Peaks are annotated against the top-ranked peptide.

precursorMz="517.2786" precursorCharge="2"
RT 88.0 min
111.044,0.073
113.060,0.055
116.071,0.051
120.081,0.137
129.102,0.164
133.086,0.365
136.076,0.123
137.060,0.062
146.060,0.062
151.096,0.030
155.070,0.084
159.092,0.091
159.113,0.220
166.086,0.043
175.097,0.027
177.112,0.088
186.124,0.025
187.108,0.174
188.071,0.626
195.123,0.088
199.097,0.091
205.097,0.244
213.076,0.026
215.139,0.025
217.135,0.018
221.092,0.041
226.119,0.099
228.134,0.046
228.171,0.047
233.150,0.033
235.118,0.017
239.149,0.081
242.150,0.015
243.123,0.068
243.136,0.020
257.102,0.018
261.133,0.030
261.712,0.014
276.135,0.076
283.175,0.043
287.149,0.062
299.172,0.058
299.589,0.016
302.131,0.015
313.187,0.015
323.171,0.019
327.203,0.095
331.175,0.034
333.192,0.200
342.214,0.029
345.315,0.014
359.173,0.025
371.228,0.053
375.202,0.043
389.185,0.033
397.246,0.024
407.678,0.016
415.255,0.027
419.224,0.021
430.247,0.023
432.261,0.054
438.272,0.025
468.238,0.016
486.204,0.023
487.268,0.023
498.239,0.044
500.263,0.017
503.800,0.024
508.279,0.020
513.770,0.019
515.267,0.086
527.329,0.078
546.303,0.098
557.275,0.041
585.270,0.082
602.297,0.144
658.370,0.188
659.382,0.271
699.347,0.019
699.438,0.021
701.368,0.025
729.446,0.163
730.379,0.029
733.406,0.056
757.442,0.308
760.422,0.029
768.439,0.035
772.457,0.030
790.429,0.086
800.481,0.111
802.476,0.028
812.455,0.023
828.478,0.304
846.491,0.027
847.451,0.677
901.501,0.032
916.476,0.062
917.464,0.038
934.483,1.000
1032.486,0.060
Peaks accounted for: {"159.092": "imm W", "159.113": "a2+", "187.108": "b2+", "205.097": "y1+", "226.119": "b3-H2O+", "228.134": "LN internal", "228.171": "VK internal", "327.203": "LNV internal", "333.192": "y2+", "342.214": "NVK internal", "359.173": "MLN internal", "389.185": "SGML internal", "432.261": "y3+", "508.279": "precursor-H2O++", "546.303": "y4+", "585.270": "b6-NH3+", "602.297": "b6+", "659.382": "y5+", "701.368": "b7+", "790.429": "y6+", "847.451": "y7+", "916.476": "y8-H2O+", "917.464": "y8-NH3+", "934.483": "y8+"}
Match: VSGMLNVKW (almost certain)
Modifications: none
Intensity explained: 43%
Protein match: Translocon-associated protein subunit beta (SSR2, P43308)
Position in protein: 72-80
Species: Homo sapiens
Residues whose order the peaks leave open: none

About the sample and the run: The sample under study is from Homo sapiens. Sample conditions: material: primary tumor tissue (colon); clinical group: colorectal adenocarcinoma; extract: HLA class I peptides (W6/32 immunoprecipitation). Digestion protocol: none (no protease). The instrument was Orbitrap Ascend.